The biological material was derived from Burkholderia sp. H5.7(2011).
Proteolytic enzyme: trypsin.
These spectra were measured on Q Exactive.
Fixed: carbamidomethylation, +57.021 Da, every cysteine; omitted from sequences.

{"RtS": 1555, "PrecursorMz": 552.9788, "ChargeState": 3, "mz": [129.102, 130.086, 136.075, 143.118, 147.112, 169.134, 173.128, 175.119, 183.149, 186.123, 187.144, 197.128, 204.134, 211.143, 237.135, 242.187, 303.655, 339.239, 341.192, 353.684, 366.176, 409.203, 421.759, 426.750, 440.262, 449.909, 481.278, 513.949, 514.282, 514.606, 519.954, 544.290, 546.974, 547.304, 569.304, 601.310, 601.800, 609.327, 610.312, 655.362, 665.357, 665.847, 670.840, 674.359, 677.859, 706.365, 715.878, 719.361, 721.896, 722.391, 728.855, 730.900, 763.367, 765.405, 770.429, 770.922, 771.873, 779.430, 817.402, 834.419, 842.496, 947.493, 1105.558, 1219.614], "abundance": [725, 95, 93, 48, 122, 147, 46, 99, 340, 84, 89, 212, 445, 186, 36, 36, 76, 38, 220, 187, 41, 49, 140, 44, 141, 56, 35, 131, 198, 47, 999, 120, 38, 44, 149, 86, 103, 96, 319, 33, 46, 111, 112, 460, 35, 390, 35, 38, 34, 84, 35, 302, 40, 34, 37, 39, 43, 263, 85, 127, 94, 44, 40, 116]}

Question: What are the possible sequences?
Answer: VPLKNGTLQHEVHGK
Probability correct: 99%

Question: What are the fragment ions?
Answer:
| m/z | ion |
|---|---|
| 129.102 | y1-H2O |
| 130.086 | y1-NH3 |
| 147.112 | y1 |
| 169.134 | a2 |
| 186.123 | y2-H2O |
| 197.128 | b2 |
| 204.134 | y2 |
| 211.143 | b4-NH3++ |
| 237.135 | int(VH) |
| 242.187 | int(LK) |
| 339.239 | int(PLK) |
| 341.192 | y3 |
| 353.684 | y6++ |
| 366.176 | int(HEV) |
| 409.203 | y7-NH3++ |
| 440.262 | y4 |
| 449.909 | y12+++ |
| 519.954 | y14+++ |
| 544.290 | y10-H2O++ |
| 546.974 | precursor-H2O+++ |
| 547.304 | precursor-NH3+++ |
| 569.304 | y5 |
| 601.310 | y11-H2O++ |
| 601.800 | y11-NH3++ |
| 610.312 | y11++ |
| 665.357 | y12-H2O++ |
| 665.847 | y12-NH3++ |
| 674.359 | y12++ |
| 706.365 | y6 |
| 721.896 | y13-H2O++ |
| 722.391 | y13-NH3++ |
| 730.900 | y13++ |
| 770.429 | y14-H2O++ |
| 770.922 | y14-NH3++ |
| 779.430 | y14++ |
| 817.402 | y7-NH3 |
| 834.419 | y7 |
| 947.493 | y8 |
| 1219.614 | y11 |